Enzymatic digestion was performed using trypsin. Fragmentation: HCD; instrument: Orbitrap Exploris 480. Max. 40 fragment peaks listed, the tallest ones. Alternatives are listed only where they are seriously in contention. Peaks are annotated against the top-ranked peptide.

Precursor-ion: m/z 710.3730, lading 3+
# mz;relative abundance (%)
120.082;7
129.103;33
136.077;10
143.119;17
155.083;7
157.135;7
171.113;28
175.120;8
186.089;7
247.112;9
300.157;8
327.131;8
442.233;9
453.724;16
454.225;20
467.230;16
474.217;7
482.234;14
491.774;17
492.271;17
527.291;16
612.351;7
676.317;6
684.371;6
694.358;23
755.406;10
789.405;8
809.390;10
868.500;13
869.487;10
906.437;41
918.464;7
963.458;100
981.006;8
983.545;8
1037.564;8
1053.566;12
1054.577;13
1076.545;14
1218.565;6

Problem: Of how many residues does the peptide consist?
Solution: 20 residues long.

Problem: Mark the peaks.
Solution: y1 +R (175.12), y3 +YE (467.23), y5 +NI (694.36), y6 +D (809.39), y7 +P (906.44), y7^2 (453.72), y8 +G (963.46), y8^2 (482.23), y9 +L (1076.55), b2 +VA (171.11), b3 +E (300.16), b5 +AA (442.23), b7 +KN (684.37), b8 +A (755.41), b9 +L (868.50), b10^2 +N (491.77), b11 +A (1053.57), b11^2 (527.29), b13^2 +LG (612.35), a2 (143.12), internal GP (155.08), internal NA (186.09), internal PDN (327.13), Y immonium (136.08), b10^2+i (492.27), b11+i (1054.58)

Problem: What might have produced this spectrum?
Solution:
* VAEAAKNALNALGPDNIYER, very strong

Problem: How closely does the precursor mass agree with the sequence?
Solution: Against the calculated m/z of 710.3710, the error is +2.8 ppm.

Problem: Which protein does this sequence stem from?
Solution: Adenylylsulfate reductase subunit A (SAMN02745219_03058, A0A1M6L506, Desulfofundulus thermosubterraneus), residues 142 to 161.

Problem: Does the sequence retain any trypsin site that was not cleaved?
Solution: The sequence shows 1: after K6.